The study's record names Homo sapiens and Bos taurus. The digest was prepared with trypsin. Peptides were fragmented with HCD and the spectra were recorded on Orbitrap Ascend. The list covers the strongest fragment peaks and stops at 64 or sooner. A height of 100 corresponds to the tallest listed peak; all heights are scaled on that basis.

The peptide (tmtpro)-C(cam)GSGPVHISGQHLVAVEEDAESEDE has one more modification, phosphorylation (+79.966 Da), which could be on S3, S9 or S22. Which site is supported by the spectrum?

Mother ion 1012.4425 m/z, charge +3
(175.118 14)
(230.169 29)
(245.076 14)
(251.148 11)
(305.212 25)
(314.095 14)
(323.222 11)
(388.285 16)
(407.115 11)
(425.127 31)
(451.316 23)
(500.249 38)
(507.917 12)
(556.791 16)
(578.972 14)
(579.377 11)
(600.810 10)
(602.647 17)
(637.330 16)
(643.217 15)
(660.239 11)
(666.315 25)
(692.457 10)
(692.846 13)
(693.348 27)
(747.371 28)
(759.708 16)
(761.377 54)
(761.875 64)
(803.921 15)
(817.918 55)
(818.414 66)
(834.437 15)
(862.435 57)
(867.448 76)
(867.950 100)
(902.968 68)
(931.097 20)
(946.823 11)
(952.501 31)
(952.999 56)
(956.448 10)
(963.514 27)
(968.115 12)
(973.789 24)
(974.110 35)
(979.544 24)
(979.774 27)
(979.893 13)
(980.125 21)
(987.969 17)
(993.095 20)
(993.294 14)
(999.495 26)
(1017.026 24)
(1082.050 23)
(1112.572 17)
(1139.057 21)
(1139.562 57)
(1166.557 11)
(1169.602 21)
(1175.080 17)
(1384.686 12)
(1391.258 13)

The fragment evidence, b13++ at 817.918, b14++ at 867.448 and b15++ at 902.968, agrees with S22 but not with S9. ion(s): b6 at 862.435, b14++ at 867.448 and b15++ at 902.968 | fits: S22 | does not fit: S3. S22 carries the modification: (tmtpro)-C(cam)GSGPVHISGQHLVAVEEDAES(ph)EDE.

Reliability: confident
Fragment matches: b4 at 666.315, b6 at 862.435, b7 at 999.495, b7++ at 500.249, b8 at 1112.572, b8++ at 556.791, b11 at 1384.686, b11++ at 692.846, b12++ at 761.377, b13++ at 817.918, b14++ at 867.448, b15++ at 902.968, b16++ at 952.501, b17++ at 1017.026, b19++ at 1139.057, y2-H2O at 245.076, a6 at 834.437, parent-H3PO4+++ at 979.774, whole tag at 305.212, b12++ iso1 at 761.875, b13++ iso1 at 818.414, b14++ iso1 at 867.950, b16++ iso1 at 952.999